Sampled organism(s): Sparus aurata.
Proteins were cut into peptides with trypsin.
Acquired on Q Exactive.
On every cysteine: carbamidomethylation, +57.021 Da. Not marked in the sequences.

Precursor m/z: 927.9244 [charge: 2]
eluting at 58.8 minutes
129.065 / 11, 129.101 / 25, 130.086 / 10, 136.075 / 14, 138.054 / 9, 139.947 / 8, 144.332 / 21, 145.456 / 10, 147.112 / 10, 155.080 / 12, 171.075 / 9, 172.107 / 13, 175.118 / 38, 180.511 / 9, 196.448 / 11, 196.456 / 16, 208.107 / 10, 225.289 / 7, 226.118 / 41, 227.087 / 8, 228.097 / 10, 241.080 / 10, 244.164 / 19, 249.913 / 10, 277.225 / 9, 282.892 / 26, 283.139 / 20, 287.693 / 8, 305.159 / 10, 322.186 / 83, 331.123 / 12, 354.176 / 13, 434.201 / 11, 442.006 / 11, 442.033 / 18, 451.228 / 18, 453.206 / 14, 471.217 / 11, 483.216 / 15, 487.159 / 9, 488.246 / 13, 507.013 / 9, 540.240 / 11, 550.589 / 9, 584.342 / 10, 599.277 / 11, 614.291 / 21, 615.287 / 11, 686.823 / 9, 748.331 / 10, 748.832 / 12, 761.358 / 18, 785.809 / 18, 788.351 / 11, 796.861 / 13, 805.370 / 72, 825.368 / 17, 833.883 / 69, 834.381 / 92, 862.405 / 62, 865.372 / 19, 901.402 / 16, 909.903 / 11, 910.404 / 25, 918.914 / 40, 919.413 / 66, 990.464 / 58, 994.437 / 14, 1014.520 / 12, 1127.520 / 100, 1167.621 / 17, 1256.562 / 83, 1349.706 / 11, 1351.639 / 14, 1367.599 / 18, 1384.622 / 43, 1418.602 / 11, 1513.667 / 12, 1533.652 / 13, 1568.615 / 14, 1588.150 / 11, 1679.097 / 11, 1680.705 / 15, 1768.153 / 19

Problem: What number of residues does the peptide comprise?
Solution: The peptide is 15 residues long.

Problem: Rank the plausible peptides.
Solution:
1. STGPQQEHQTFYEFR [99%]

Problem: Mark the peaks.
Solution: 136.08 (immonium Y), 155.08 (GP internal), 171.08 (b2-18), 175.12 (y1), 226.12 (PQ internal), 228.10 (b3-18), 283.14 (GPQ internal), 305.16 (y2-17), 322.19 (y2), 354.18 (PQQ internal), 434.20 (y3-17), 451.23 (y3), 453.21 (b5-18), 471.22 (b5), 483.22 (PQQE internal), 540.24 (QTFY internal), 599.28 (b6), 614.29 (y4), 748.33 (y11-17^2), 748.83 (y11-17^2+i), 761.36 (y5), 796.86 (y12-17^2), 805.37 (y12^2), 825.37 (y13-17^2), 833.88 (y13^2), 834.38 (y13^2+i), 862.41 (y6), 865.37 (b8), 918.91 (parent-18^2), 919.41 (parent-17^2), 990.46 (y7), 1127.52 (y8), 1256.56 (y9), 1367.60 (y10-17), 1384.62 (y10), 1533.65 (b13)

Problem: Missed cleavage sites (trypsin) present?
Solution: No missed cleavages.

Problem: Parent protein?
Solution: Nipsnap homolog 3A (C. elegans) (NIPSNAP3B, A0A671TW62), residues 29 to 43.

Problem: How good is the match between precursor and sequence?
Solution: Error in ppm: +0.5 (calculated m/z 927.9239).